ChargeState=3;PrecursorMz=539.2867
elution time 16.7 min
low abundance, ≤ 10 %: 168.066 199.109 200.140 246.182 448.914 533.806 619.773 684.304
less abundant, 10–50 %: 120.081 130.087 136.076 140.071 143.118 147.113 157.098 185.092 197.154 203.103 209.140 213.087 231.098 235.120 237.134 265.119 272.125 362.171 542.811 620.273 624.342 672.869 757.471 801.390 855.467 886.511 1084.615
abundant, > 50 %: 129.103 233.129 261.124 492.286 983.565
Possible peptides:
1. VGDPYTPEAVRGQVK 0.99
Calculated mass: 1614.8366 Da | Intensity explained: 75% | Bond coverage: 9 of 14 | Protein: Outer membrane protein assembly factor BamA (NITMOv2_3540, A0A0K2GH52) | Location: 68-82 | Residues the ladder does not order: V1-G2, A9-Q13
Identified fragments:
147.113 y1+
246.182 y2+
757.471 y7+
886.511 y8+
983.565 y9+
492.286 y9++
1084.615 y10+
542.811 y10++
624.342 y11++
672.869 y12++
448.914 y12+++
157.098 b2+
272.125 b3+
130.087 y1-NH3+
533.806 y10-H2O++
129.103 a2+
185.092 internal-DP-CO
199.109 internal-TP
213.087 internal-DP
233.129 internal-PY-CO
261.124 internal-PY
265.119 internal-YT
362.171 internal-PYT
136.076 immonium Y

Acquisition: Source species: Nitrospira moscoviensis. Conditions of this sample: strain: M-1; genome: NZ_CP011801.1; material: cells; medium: NOB mineral salts medium with nitrite; setting: membrane bioreactor, steady state; extract: membrane protein fraction (DDM solubilised). Cleavage enzyme: trypsin. For these measurements the instrument was Q Exactive.